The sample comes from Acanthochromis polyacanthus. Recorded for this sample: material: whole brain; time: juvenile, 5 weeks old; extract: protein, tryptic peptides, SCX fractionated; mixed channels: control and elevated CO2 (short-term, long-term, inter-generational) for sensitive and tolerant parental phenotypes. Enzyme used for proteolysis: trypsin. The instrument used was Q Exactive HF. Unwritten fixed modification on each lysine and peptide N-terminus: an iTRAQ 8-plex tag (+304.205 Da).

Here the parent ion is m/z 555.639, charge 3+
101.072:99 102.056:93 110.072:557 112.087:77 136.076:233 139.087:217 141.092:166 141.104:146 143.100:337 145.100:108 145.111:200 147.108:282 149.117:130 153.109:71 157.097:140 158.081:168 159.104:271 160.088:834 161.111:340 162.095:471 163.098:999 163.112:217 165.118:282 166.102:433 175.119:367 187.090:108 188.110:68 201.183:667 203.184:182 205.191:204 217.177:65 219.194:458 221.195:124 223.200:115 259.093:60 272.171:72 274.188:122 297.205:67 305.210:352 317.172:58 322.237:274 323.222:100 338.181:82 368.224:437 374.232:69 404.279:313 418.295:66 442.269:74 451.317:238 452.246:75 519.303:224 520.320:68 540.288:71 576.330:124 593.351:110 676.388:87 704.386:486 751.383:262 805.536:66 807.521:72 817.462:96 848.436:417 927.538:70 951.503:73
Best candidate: VDGQLPPNHEVR
Assignment confidence: 0.99
Other possibilities: none in contention
PTMs: only the fixed ones | Theoretical neutral mass: 1663.8949 Da | Matched intensity: 27% | From protein: Contactin 1 (A0A3Q1GSJ0) | Location: 280-291 | Organism: Acanthochromis polyacanthus | Observed mass: 1663.895 Da | Order taken from the database: P7-N8, H9-E10
Ion assignments: imm Q 101.07, imm E 102.06, imm H 110.07, imm R-17 112.09, y1 175.12, y2 274.19, tag ion 305.21, b1 404.28, b2 519.30, y4 540.29, b3 576.33, a4 676.39, b4 704.39, y6 751.38, b5 817.46, y7 848.44